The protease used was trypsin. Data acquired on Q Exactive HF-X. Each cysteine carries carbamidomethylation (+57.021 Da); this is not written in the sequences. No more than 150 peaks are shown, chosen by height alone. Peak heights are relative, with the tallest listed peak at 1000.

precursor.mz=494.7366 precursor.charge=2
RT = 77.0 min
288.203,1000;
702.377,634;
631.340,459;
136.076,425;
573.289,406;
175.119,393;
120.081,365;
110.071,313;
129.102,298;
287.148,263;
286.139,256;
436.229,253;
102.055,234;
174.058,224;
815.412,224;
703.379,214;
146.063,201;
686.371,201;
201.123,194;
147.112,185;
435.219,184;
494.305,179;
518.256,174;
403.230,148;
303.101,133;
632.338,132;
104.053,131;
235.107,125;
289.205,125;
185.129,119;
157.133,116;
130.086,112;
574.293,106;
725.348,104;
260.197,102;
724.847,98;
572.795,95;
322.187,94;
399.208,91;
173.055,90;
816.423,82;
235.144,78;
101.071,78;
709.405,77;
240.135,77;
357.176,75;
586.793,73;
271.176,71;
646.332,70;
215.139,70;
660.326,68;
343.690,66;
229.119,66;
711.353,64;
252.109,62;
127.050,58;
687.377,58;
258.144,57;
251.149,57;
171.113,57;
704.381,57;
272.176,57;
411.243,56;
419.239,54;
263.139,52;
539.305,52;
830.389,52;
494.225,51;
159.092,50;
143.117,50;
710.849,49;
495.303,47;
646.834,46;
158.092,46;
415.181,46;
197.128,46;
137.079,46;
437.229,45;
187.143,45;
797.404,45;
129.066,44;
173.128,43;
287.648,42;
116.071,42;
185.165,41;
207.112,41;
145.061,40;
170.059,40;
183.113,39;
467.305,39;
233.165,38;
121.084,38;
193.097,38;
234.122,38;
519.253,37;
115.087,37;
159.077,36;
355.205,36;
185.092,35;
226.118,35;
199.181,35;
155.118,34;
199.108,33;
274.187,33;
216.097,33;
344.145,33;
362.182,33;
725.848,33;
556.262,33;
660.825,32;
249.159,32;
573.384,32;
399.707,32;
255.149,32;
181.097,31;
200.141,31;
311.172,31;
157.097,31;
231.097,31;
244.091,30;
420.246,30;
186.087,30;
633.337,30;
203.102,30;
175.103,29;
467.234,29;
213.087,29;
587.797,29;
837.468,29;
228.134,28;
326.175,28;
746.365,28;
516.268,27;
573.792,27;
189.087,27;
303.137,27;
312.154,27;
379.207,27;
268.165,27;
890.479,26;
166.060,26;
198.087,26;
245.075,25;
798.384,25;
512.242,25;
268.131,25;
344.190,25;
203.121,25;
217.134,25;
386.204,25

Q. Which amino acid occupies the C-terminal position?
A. Arginine (R)

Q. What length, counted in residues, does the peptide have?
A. Residue count: 7.

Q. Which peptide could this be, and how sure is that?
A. [+42.0106]-MELHNFR (99%)

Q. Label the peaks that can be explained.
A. 573.289 [y4]; 175.119 [y1]; 120.081 [immonium F]; 110.071 [immonium H]; 287.148 [y4²⁺]; 436.229 [y3]; 102.055 [immonium E]; 174.058 [b1]; 815.412 [y6]; 146.063 [a1]; 686.371 [y5]; 303.101 [b2]; 104.053 [immonium M]; 574.293 [y4 M+1]; 322.187 [y2]; 399.208 [y6-H2O²⁺]; 816.423 [y6 M+1]; 343.690 [y5²⁺]; 687.377 [y5 M+1]; 158.092 [y1-NH3]; 437.229 [y3 M+1]; 797.404 [y6-H2O]; 287.648 [y4²⁺ M+1]; 121.084 [immonium F M+1]; 556.262 [y4-NH3]; 399.707 [y6-H2O²⁺ M+1]; 798.384 [y6-NH3]; 344.190 [y5²⁺ M+1]